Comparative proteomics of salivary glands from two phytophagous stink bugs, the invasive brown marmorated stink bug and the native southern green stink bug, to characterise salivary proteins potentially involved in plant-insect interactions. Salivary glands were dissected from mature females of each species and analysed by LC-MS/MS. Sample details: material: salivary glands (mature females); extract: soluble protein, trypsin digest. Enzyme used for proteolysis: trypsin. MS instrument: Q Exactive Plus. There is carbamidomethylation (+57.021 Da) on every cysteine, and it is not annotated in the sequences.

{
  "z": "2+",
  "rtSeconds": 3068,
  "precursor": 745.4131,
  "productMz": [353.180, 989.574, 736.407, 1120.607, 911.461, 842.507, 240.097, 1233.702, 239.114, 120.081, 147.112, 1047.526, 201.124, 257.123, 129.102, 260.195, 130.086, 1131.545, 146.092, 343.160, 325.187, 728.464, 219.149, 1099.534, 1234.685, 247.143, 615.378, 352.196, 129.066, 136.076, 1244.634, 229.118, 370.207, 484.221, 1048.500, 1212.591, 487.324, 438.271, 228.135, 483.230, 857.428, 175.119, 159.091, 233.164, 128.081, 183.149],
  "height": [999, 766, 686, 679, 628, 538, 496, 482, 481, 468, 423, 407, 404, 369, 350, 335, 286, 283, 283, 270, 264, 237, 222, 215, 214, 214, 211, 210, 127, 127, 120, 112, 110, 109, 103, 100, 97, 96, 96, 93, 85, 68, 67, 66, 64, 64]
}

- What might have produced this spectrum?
  - QQIMFNLQNIIK [very strong]

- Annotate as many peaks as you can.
  120.081 (immonium F), 129.102 (y1-18), 130.086 (y1-17), 147.112 (y1), 228.135 (int(NL)), 239.114 (b2-18), 240.097 (b2-17), 257.123 (b2), 260.195 (y2), 352.196 (b3-18), 353.180 (b3-17), 370.207 (b3), 484.221 (b4-17), 487.324 (y4), 615.378 (y5), 728.464 (y6), 736.407 (precursor-18^2+), 842.507 (y7), 857.428 (b7-18), 989.574 (y8), 1099.534 (b9-18), 1120.607 (y9), 1233.702 (y10)